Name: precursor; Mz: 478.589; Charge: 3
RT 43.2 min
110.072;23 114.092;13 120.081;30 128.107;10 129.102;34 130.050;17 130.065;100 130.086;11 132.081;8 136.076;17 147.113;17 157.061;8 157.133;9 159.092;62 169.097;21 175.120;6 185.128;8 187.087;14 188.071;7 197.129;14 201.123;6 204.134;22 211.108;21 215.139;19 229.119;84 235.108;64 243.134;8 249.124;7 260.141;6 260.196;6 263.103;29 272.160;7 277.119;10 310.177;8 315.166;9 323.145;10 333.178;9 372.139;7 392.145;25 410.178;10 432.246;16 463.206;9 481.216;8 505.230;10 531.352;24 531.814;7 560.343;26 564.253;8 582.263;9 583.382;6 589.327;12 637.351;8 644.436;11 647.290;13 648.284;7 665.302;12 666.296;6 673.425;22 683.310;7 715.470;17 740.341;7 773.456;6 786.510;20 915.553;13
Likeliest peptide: [Acetyl]-DVDFELIKVEGK
Match confidence: highly likely, 85%
Runners-up: anything else (less likely, 15%)
Monoisotopic mass: 1432.7450 Da | Matched intensity: 37% | Backbone bonds with an ion: 10 of 11 | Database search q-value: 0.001 | Taxon: Homo sapiens | Neutral mass: 1432.745 Da | Order not shown by the fragments: D1-V2
What each peak is: 120.081 imm. F, 129.102 y(1)-H2O, 130.050 a(1), 130.086 y(1)-NH3, 147.113 y(1), 204.134 y(2), 229.119 a(2), 272.160 y(5)-NH3++, 315.166 y(3)-H2O, 333.178 y(3), 372.139 b(3), 392.145 DFE internal, 432.246 y(4), 505.230 DFEL internal, 531.814 y(9)++, 560.343 y(5), 589.327 y(10)++, 673.425 y(6), 786.510 y(7), 915.553 y(8)

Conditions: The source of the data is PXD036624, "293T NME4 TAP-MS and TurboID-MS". This sample is of Homo sapiens origin. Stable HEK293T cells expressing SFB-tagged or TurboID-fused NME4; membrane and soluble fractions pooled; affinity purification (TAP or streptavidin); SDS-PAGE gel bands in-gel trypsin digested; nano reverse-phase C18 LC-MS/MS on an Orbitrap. Conditions of this sample: strain: HEK293T; material: cells; treatment: bait: NME4. Proteolysis: trypsin. These are HCD spectra acquired on Q Exactive HF.